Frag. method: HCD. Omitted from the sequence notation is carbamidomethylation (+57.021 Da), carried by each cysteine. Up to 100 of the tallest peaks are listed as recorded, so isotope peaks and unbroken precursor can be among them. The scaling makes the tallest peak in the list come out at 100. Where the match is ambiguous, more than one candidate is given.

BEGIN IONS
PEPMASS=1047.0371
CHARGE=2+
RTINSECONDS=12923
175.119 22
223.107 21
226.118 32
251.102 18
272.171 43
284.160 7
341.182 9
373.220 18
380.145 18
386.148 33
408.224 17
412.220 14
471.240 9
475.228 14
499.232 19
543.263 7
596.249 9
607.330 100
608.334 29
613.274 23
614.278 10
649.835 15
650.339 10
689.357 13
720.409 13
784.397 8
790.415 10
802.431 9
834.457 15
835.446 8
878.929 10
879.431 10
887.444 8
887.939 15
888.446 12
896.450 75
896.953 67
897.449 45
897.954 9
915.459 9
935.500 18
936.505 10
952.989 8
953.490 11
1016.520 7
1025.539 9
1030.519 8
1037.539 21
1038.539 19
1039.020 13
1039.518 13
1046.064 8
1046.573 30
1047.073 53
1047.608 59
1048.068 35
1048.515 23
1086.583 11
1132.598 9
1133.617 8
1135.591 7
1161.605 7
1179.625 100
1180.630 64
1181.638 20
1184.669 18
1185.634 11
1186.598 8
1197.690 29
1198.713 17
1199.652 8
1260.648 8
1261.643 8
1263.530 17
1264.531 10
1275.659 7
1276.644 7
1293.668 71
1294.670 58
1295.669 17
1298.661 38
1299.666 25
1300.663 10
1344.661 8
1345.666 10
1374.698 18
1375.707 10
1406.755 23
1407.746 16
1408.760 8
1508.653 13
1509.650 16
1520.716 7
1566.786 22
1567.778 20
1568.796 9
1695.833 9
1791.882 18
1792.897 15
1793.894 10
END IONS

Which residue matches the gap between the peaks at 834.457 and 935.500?
A difference of 101.043 is observed; it matches threonine (T), residue mass 101.048.

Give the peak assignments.
175.12 y1 +R; 272.17 y2 +P; 373.22 y3 +T; 607.33 y5 +PH; 720.41 y6 +L; 834.46 y7 +N; 935.50 y8 +T; 1179.63 y10 +PF; 1293.67 y11 +N; 1406.76 y12 +I; 1566.79 y13 +C; 1791.88 y15 +PQ; 896.45 y15++; 952.99 y16++ +L; 1161.61 y10-H2O; 1275.66 y11-H2O; 1276.64 y11-NH3; 887.44 y15-H2O++; 887.94 y15-NH3++; 284.16 b3-H2O; 226.12 internal-PQ; 386.15 internal-PQC; 499.23 internal-LPQC; 613.27 internal-PQCIN; 608.33 y5 isotope; 614.28 internal-PQCIN isotope; 888.45 y15-NH3++ isotope; 896.95 y15++ isotope; 897.45 y15++ 2nd isotope; 897.95 y15++ 3rd isotope; 936.51 y8 isotope; 953.49 y16++ isotope; 1180.63 y10 isotope; 1181.64 y10 2nd isotope; 1294.67 y11 isotope; 1295.67 y11 2nd isotope; 1407.75 y12 isotope; 1408.76 y12 2nd isotope; 1567.78 y13 isotope; 1792.90 y15 isotope; 1793.89 y15 2nd isotope

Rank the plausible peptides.
TSLPQCINPFTNLPHTPR, 99%

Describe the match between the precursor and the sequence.
Compared with the calculated m/z (1047.0335), the error amounts to +3.5 ppm.

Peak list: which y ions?
y1, y2, y3, y5, y6, y7, y8, y10, y11, y12, y13, y15 and y16.

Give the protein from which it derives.
ATP-dependent RNA helicase DHX15 (DHX15, O43143), residues 109 to 126.